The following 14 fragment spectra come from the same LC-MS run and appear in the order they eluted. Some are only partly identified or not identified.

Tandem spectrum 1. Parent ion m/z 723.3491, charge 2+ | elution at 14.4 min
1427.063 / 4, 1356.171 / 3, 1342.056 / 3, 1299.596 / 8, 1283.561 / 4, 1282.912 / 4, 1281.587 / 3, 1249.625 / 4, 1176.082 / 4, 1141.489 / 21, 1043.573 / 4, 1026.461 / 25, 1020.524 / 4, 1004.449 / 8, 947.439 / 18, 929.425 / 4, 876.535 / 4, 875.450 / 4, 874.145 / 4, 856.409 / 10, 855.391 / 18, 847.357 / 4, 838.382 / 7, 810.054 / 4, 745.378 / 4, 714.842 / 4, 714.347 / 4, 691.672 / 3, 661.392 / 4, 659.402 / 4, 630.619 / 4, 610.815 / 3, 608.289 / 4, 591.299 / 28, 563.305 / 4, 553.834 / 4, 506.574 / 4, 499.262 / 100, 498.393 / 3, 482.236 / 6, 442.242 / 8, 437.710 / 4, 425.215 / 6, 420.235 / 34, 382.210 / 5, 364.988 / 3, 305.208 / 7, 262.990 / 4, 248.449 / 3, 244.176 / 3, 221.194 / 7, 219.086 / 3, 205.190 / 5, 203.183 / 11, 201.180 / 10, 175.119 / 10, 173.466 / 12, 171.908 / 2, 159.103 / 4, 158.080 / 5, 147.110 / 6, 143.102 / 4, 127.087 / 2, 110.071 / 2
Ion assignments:
175.12: y1 +R
442.24: y4 +PP[Oxidation]G
499.26: y5 +G
855.39: y9
1026.46: y11 +GN
420.24: b1 +[iTRAQ8plex]-D
591.30: b3 +GN
745.38: b5 +PG
947.44: b7 +SD
1004.45: b8 +G
425.22: y4-NH3
482.24: y5-NH3
838.38: y9-NH3
929.43: b7-H2O
563.31: a3
714.35: precursor-H2O 2+
714.84: precursor-NH3 2+
Suggested sequence: [iTRAQ8plex]-DGNPGSDGPP[Oxidation]GR
P(correct): 0.70

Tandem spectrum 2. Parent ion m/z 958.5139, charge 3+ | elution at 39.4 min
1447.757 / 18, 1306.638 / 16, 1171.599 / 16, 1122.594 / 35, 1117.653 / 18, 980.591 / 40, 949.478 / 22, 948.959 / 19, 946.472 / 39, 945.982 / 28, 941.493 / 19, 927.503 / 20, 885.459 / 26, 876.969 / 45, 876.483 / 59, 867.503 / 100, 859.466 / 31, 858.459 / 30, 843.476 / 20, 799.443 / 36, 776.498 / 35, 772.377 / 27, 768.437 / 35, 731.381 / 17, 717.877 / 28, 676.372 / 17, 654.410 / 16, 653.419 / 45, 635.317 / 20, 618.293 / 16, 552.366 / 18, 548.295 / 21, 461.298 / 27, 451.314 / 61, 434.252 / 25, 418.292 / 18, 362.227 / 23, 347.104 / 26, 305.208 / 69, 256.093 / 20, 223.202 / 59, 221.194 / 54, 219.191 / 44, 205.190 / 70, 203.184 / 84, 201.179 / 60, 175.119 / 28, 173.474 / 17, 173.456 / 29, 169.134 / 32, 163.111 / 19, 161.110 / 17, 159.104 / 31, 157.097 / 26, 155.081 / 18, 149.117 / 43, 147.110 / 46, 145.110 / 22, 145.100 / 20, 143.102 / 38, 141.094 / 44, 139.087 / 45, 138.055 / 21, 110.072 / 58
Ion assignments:
451.31: y1 +K[iTRAQ8plex]
552.37: y2 +T
653.42: y3 +T
768.44: y4 +D
867.50: y5 +V
434.25: y5 2+
980.59: y6 +I
1117.65: y7 +H
799.44: y12 2+
876.48: y14 2+ +PG
347.10: b3 +AC[Carbamidomethyl]D
1122.59: b7
776.50: int PVFK[iTRAQ8plex]
110.07: Imm-H
Suggested sequence: AC[Carbamidomethyl]DPVFK[iTRAQ8plex]PGPPTNAHIVDTTK[iTRAQ8plex]
P(correct): 0.99
Molecular formula: C114[13C]14H205N33[15N]2O37S; Calculated mass: 2872.5367 Da; Error: -5.8 ppm; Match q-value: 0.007

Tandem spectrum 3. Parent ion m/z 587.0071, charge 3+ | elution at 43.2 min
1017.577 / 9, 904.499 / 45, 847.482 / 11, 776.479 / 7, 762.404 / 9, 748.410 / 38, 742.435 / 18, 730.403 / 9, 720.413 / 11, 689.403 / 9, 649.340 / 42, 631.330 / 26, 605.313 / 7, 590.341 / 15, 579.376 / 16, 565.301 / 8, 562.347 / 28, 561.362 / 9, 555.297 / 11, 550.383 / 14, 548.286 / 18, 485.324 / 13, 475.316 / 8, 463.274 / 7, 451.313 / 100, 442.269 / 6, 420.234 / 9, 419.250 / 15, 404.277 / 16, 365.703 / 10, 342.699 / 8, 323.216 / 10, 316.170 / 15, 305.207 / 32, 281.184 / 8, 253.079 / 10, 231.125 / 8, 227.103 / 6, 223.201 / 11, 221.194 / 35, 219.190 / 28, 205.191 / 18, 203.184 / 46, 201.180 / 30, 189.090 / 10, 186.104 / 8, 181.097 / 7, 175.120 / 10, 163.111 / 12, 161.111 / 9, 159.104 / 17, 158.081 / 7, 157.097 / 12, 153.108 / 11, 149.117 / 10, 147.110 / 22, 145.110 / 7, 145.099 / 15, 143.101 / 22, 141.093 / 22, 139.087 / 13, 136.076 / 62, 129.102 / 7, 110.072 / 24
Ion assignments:
451.31: y1 +K[iTRAQ8plex]
579.38: y2 +Q
742.44: y3 +Y
419.25: b1 +[iTRAQ8plex]-N
548.29: b2 +E
649.34: b3 +T
748.41: b4 +V
847.48: b5 +V
904.50: b6 +G
1017.58: b7 +L
561.36: y2-H2O
562.35: y2-NH3
631.33: b3-H2O
730.40: b4-H2O
720.41: a4
136.08: Imm-Y
Suggested sequence: [iTRAQ8plex]-NETVVGLYQK[iTRAQ8plex]
P(correct): 0.99
Molecular formula: C65[13C]14H131N19[15N]2O23; Calculated mass: 1758.0137 Da; Error: -8.1 ppm; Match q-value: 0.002

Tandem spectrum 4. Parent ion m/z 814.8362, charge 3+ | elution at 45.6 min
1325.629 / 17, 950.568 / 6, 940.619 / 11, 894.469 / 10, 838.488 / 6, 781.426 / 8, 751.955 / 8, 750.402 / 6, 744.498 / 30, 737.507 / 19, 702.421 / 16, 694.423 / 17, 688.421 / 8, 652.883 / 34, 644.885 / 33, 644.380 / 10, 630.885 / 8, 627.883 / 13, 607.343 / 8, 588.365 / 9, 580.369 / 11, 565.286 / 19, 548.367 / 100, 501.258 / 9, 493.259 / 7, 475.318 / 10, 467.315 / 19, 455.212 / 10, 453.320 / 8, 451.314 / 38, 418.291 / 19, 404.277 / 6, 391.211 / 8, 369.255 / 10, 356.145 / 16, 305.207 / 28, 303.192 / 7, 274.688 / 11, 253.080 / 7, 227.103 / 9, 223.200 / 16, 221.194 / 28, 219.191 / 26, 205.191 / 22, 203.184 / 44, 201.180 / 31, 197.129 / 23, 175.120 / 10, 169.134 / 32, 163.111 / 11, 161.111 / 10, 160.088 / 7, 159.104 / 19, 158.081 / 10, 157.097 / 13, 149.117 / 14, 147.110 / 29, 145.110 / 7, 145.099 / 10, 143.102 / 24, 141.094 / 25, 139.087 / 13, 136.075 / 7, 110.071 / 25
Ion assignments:
451.31: y1 +K[iTRAQ8plex]
548.37: y2 +P
274.69: y2 2+
744.50: y4 +PV
940.62: y6 +PV
737.51: b1 +[iTRAQ8plex]-K[iTRAQ8plex]
369.26: b1 2+
467.32: b3 2+ +PV
588.37: b5 2+ +P[Oxidation]E
652.88: b6 2+ +E
702.42: b7 2+ +V
751.96: b8 2+ +V
644.38: b6-NH3 2+
Suggested sequence: [iTRAQ8plex]-K[iTRAQ8plex]PVP[Oxidation]EEVVPVPVPK[iTRAQ8plex]
P(correct): 0.40
Could also be: [iTRAQ8plex]-K[iTRAQ8plex]P[Oxidation]VPEEVVPVPVPK[iTRAQ8plex] (prob. 0.30)

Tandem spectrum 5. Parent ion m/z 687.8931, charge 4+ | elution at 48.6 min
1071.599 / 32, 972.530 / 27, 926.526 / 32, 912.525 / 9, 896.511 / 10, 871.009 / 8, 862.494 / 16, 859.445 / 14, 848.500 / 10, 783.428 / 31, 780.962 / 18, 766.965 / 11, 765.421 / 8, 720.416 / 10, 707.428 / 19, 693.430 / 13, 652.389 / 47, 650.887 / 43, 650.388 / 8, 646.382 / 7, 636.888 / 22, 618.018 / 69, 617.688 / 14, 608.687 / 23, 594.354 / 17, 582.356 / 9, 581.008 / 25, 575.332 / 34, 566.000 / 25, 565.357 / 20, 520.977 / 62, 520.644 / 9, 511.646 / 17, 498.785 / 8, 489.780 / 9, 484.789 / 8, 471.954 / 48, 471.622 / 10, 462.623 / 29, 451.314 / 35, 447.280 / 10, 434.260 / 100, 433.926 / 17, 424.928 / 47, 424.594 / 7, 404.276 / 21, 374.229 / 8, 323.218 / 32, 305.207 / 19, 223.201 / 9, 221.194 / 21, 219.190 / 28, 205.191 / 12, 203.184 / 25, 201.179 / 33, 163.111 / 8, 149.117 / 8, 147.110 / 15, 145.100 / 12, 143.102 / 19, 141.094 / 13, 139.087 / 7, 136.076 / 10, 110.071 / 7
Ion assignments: no ion series assigned
Suggested sequence: no reliable match

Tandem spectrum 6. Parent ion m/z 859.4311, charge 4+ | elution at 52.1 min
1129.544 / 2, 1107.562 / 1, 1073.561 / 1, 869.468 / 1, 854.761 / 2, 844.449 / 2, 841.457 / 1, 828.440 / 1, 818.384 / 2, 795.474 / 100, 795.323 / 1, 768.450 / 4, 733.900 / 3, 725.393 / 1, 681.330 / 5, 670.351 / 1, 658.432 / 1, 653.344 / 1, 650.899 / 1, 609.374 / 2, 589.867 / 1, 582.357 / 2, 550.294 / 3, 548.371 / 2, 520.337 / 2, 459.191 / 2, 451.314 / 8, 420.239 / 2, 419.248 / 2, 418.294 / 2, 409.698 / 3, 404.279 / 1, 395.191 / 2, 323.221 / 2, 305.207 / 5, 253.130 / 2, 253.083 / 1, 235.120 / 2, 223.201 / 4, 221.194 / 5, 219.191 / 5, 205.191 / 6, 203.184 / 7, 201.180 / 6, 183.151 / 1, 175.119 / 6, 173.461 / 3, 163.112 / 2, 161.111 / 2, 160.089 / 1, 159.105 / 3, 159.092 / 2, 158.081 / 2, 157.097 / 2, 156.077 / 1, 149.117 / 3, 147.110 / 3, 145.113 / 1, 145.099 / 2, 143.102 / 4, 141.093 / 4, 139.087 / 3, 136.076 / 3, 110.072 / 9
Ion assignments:
451.31: y1 +K[iTRAQ8plex]
582.36: y2 +M
768.45: y3 +W
869.47: y4 +T
419.25: b1 +[iTRAQ8plex]-N
550.29: b2 +M
681.33: b3 +M
818.38: b4 +H
409.70: b4 2+
1129.54: b7-NH3
653.34: a3
110.07: Imm-H
136.08: Imm-Y
159.09: Imm-W
305.21: cleaved tag
Suggested sequence: [iTRAQ8plex]-NMMHIQSDNAYK[iTRAQ8plex]EDYNTWMK[iTRAQ8plex] as its M+3 isotope
P(correct): 0.75

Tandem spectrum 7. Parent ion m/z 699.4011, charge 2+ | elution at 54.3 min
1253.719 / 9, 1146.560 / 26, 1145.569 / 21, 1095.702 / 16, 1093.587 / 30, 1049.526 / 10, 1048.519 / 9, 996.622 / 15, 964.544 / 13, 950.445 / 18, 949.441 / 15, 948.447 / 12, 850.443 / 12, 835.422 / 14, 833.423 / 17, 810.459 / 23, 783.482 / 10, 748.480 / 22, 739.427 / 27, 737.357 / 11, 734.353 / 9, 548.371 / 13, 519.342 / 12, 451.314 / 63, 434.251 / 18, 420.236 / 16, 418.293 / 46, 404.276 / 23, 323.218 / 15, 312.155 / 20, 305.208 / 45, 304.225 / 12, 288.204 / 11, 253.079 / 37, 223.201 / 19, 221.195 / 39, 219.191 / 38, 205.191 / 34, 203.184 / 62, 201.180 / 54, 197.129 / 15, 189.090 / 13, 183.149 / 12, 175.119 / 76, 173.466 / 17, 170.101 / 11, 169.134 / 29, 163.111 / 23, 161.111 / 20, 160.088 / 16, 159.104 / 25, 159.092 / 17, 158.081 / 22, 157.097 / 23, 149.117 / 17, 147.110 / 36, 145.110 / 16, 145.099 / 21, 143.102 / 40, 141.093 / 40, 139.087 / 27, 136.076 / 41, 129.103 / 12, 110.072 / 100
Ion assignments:
175.12: y1 +R
288.20: y2 +I
748.48: y6
964.54: y8 +TD
434.25: b1 +[iTRAQ8plex]-E
737.36: b4 +TDS
850.44: b5 +I
Suggested sequence: [iTRAQ8plex]-ETDSIIFIR
P(correct): 0.80

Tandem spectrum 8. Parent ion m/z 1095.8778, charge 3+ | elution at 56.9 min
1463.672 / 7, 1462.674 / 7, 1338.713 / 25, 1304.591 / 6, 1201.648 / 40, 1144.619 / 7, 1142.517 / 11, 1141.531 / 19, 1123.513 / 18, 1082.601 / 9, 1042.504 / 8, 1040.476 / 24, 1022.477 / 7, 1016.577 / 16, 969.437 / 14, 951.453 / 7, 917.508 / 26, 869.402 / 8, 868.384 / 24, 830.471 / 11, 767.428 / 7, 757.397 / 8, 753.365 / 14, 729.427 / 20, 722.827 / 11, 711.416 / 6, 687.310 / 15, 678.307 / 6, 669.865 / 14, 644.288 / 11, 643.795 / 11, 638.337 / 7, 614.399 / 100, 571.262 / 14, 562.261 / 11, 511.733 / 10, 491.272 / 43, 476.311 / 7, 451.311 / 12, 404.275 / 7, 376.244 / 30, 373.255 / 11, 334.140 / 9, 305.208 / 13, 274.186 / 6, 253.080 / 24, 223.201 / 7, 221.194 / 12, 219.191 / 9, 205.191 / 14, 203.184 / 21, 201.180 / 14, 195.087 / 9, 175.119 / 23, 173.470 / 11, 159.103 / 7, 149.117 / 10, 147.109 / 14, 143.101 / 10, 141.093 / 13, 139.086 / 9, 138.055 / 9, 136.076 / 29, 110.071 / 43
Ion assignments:
175.12: y1 +R
274.19: y2 +V
373.26: y3 +V
614.40: y6 +AAV
729.43: y7 +N[Deamidated]
830.47: y8 +T
917.51: y9 +S
1016.58: y10 +V
1144.62: y11 +Q
1201.65: y12 +G
1338.71: y13 +H
669.87: y13 2+
376.24: b1 +[iTRAQ8plex]-A
491.27: b2 +D
638.34: b3 +F
753.37: b4 +D
868.38: b5 +D
969.44: b6 +T
1040.48: b7 +A
1141.53: b8 +T
1304.59: b9 +Y
1462.67: b11 +SA
1042.50: b17 2+
951.45: b6-H2O
1022.48: b7-H2O
1123.51: b8-H2O
195.09: int HG
110.07: Imm-H
136.08: Imm-Y
1463.67: b11 13C
Suggested sequence: [iTRAQ8plex]-ADFDDTATYSAVATNVHGQVSTN[Deamidated]AAVVVR as its M+1 isotope
P(correct): 0.90
Molecular formula: C134[13C]7H222N39[15N]O50; Calculated mass: 3283.6264 Da

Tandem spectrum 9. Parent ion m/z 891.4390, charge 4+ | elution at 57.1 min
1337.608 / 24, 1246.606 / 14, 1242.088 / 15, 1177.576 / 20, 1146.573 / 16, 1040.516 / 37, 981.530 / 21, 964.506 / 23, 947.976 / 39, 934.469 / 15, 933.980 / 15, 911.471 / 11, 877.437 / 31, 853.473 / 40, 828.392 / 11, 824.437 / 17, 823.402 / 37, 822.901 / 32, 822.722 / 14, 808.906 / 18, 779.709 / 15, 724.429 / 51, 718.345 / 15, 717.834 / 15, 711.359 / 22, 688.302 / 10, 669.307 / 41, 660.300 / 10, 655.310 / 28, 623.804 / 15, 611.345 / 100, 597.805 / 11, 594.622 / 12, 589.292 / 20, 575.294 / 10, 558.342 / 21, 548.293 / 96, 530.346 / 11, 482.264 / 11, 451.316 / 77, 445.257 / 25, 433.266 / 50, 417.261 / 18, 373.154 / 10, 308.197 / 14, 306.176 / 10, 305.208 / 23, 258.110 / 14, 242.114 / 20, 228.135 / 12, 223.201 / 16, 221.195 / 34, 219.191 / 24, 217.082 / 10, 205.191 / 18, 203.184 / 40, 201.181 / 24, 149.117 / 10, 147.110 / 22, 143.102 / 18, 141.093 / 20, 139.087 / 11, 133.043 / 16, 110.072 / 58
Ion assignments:
451.32: y1 +K[iTRAQ8plex]
611.35: y2 +C[Carbamidomethyl]
306.18: y2 2+
724.43: y3 +L
853.47: y4 +E
981.53: y5 +Q
433.27: b1 +[iTRAQ8plex]-Q
548.29: b2 +N[Deamidated]
711.36: b3 +Y
824.44: b4 +L
911.47: b5 +S
1040.52: b6 +E
1177.58: b7 +H
589.29: b7 2+
1337.61: b8 +C[Carbamidomethyl]
669.31: b8 2+
717.83: b9 2+ +P
822.90: b11 2+ +PL
594.62: b12 3+ +H
947.98: b13 2+ +L
1242.09: b19 2+
828.39: b19 3+
964.51: y5-NH3
482.26: y5-H2O 2+
660.30: b8-H2O 2+
217.08: int SE
228.14: int VQ
242.11: int PGS
258.11: int QE
308.20: int PPL
373.15: int PGSM
445.26: int PPLH
558.34: int PPLHL
110.07: Imm-H
133.04: Imm-C(cam)
823.40: b11 2+ 13C
Suggested sequence: [iTRAQ8plex]-QN[Deamidated]YLSEHC[Carbamidomethyl]PPLHLPGSMSEVQELC[Carbamidomethyl]K[iTRAQ8plex]
P(correct): 0.98
Molecular formula: C140[13C]14H244N40[15N]2O48S3; Calculated mass: 3561.7516 Da; Error: -6.9 ppm; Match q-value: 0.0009

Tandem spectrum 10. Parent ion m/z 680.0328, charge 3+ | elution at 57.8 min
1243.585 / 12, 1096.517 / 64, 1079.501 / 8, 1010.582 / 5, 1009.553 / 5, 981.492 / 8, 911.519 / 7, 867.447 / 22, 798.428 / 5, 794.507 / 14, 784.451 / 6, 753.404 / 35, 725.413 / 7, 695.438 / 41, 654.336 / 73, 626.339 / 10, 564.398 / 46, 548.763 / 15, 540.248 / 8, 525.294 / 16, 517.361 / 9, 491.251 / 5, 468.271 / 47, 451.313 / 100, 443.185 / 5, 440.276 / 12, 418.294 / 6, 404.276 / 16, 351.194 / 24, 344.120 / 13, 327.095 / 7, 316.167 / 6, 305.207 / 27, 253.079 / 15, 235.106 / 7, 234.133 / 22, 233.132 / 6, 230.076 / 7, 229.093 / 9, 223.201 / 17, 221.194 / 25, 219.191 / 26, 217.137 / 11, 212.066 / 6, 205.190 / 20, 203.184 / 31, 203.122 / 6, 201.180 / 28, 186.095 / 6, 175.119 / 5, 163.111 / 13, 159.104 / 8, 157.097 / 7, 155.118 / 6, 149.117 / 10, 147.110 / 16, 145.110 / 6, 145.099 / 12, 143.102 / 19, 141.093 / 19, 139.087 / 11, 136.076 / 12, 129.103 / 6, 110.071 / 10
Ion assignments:
451.31: y1 +K[iTRAQ8plex]
564.40: y2 +L
695.44: y3 +M
794.51: y4 +V
468.27: b1 +[iTRAQ8plex]-Y
525.29: b2 +G
654.34: b3 +E
753.40: b4 +V
867.45: b5 +N
981.49: b6 +N
1096.52: b7 +D
1243.59: b8 +F
440.28: a1
626.34: a3
725.41: a4
229.09: int NN
230.08: int ND
344.12: int NND
443.19: int VNND
136.08: Imm-Y
Suggested sequence: [iTRAQ8plex]-YGEVNNDFVMLK[iTRAQ8plex] as its M+1 isotope
P(correct): 0.99
Molecular formula: C78[13C]14H145N21[15N]2O26S; Calculated mass: 2036.0862 Da; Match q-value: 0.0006; Protein: Ribosomal protein L3 like (RPL3L, A0A4X1VYX5); Residues: 324-335; Protein's organism: Sus scrofa

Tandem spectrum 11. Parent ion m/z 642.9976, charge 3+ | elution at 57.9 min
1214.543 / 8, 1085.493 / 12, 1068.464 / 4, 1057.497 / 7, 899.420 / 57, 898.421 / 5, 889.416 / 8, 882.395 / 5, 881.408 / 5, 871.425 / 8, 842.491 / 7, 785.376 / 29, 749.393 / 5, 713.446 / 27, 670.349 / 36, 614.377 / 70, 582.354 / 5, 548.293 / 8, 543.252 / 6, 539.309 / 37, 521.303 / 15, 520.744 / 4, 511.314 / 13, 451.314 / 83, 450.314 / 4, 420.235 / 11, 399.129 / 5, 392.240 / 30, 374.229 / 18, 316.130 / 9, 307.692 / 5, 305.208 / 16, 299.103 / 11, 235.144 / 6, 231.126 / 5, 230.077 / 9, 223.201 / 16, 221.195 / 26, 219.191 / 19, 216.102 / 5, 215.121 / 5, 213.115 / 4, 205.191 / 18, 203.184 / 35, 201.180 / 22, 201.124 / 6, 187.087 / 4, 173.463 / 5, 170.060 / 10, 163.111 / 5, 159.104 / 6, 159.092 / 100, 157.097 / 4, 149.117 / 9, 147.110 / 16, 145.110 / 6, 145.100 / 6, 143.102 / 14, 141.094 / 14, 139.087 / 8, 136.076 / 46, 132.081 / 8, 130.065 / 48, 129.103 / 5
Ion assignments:
451.31: y1 +K[iTRAQ8plex]
614.38: y2 +Y
307.69: y2 2+
713.45: y3 +V
842.49: y4 +E
392.24: b1 +[iTRAQ8plex]-S
539.31: b2 +F
670.35: b3 +M
785.38: b4 +N[Deamidated]
899.42: b5 +N
1085.49: b6 +W
1214.54: b7 +E
521.30: b2-H2O
881.41: b5-H2O
882.40: b5-NH3
1068.46: b6-NH3
511.31: a2
871.43: a5
1057.50: a6
230.08: int N[Deamidated]N
136.08: Imm-Y
159.09: Imm-W
305.21: cleaved tag
Suggested sequence: [iTRAQ8plex]-SFMN[Deamidated]NWEVYK[iTRAQ8plex]
P(correct): 0.95
Molecular formula: C75[13C]14H131N19[15N]2O24S; Calculated mass: 1925.9807 Da; Error: -5.0 ppm; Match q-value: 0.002

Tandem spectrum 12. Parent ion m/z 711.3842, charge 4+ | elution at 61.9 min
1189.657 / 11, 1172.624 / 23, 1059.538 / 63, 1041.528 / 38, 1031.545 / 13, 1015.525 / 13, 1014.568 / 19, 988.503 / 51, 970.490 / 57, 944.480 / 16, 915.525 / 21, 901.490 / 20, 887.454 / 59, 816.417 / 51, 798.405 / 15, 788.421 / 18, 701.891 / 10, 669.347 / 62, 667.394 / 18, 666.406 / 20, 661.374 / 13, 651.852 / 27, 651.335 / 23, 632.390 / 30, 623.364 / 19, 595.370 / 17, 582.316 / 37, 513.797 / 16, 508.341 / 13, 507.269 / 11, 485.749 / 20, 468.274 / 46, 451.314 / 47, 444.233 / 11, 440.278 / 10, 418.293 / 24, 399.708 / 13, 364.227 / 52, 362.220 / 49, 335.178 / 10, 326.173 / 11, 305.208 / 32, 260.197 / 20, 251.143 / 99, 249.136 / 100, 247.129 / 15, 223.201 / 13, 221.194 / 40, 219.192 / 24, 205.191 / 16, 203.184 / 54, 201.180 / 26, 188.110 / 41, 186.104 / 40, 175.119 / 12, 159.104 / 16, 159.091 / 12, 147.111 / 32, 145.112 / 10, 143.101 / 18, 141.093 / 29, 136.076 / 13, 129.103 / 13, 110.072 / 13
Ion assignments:
451.31: y1 +K[iTRAQ8plex]
508.34: y2 +G
595.37: y3 +S
666.41: y4 +A
418.29: b1 +[iTRAQ8plex]-L
513.80: b7 2+
651.85: b9 2+ +FE
110.07: Imm-H
Suggested sequence: [iTRAQ8plex]-LLEASHAFEVSDSNGSLIASGK[iTRAQ8plex] as its M+2 isotope
P(correct): 0.50
Could also be: [iTRAQ8plex]-LLEASHAFEVSDSN[Deamidated]GSLIASGK[iTRAQ8plex] as its M+1 isotope (prob. 0.35)

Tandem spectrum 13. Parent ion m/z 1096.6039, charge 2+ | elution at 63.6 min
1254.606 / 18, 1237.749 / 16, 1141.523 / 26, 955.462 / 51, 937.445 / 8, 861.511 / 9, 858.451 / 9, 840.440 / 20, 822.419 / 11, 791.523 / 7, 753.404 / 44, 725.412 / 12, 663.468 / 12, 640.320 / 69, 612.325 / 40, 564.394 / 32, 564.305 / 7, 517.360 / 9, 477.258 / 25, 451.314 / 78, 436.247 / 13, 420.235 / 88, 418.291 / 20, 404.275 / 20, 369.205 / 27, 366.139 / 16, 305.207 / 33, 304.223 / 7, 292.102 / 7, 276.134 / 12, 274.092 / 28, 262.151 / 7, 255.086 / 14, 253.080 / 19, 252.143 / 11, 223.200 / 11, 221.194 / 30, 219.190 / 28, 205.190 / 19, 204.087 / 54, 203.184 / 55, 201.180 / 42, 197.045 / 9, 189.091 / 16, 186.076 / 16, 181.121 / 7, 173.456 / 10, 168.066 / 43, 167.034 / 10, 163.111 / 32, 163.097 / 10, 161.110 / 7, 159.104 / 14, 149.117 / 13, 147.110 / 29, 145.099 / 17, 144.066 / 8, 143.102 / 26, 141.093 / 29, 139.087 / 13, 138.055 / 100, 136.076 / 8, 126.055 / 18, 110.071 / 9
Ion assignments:
451.31: y1 +K[iTRAQ8plex]
564.39: y2 +L
663.47: y3 +V
791.52: y4 +Q
1237.75: y8
420.24: b1 +[iTRAQ8plex]-D
477.26: b2 +G
640.32: b3 +Y
753.40: b4 +I
840.44: b5 +S
955.46: b6 +N[Deamidated]
1141.52: b8 +GE
1254.61: b9 +L
822.42: b5-H2O
937.45: b6-H2O
612.33: a3
725.41: a4
136.08: Imm-Y
Suggested sequence: [iTRAQ8plex]-DGYISN[Deamidated]GELFQVLK[iTRAQ8plex]
P(correct): 0.99
Molecular formula: C86[13C]14H158N22[15N]2O30; Calculated mass: 2191.1986 Da; Error: -2.4 ppm; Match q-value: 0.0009; Protein: Protein phosphatase 3 regulatory subunit B, alpha (PPP3R1, A0A4X1WA13); Residues: 307-320; Protein's organism: Sus scrofa

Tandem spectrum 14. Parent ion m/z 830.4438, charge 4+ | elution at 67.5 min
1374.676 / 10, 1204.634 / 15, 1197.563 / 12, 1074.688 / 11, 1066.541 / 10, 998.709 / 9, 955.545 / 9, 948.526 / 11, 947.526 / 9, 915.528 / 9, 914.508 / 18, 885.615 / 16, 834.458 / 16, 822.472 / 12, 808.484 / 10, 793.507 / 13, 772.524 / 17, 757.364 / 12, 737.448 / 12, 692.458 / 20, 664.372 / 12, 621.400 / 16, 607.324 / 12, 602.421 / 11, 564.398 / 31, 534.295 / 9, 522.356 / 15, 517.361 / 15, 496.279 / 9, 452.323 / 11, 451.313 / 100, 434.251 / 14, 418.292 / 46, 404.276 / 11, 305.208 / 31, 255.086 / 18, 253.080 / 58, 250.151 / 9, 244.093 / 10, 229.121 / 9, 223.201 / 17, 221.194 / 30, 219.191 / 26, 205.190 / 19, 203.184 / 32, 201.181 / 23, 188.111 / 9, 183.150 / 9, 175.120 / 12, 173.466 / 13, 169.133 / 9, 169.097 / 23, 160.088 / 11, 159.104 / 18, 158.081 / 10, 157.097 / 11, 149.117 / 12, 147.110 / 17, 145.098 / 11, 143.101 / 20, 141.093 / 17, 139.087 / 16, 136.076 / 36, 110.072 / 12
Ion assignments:
451.31: y1 +K[iTRAQ8plex]
564.40: y2 +L
692.46: y4 +GA
793.51: y5 +T
1074.69: y8 +PAI
418.29: b1 +[iTRAQ8plex]-I
517.36: b2 +V
737.45: b4 +GY
955.55: b6 +FA
1374.68: b10
136.08: Imm-Y
Suggested sequence: [iTRAQ8plex]-IVGYFASGC[Carbamidomethyl]DPSIM[Oxidation]GIGPVPAITGALK[iTRAQ8plex] as its M+3 isotope
P(correct): 0.45
Could also be: [iTRAQ8plex]-IVGYFASGC[Carbamidomethyl]DP[Oxidation]SIMGIGPVPAITGALK[iTRAQ8plex] as its M+3 isotope (prob. 0.20); [iTRAQ8plex]-IVGYFASGC[Carbamidomethyl]DPSIMGIGP[Oxidation]VPAITGALK[iTRAQ8plex] as its M+3 isotope (prob. 0.20)
Protein: Acetyl-CoA acyltransferase 2 (ACAA2, A0A8D0NUH5); Residues: 279-305; Protein's organism: Sus scrofa

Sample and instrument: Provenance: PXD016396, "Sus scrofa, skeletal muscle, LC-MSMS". organism=Sus scrofa domesticus. Weaned piglets were fed a control diet (1.31% lysine), a lysine-deficient diet (0.83%), or a lysine-deficient diet followed by rescue with the control level, to test whether satellite cells and the mTORC1 pathway mediate lysine-driven muscle growth. Longissimus dorsi muscle from day 28 was analysed by 8-plex iTRAQ proteomics, with the three diet groups multiplexed in each run. Experimental condition: run type: fraction series; strain: Duroc x Landrace x Large White crossbred; material: longissimus dorsi skeletal muscle; multiplexed diets: control (1.31% lysine), lysine deficiency (0.83% lysine), lysine rescue, pooled reference; fraction: 14. Protease: trypsin. Note that the data were acquired on Orbitrap Fusion with HCD fragmentation.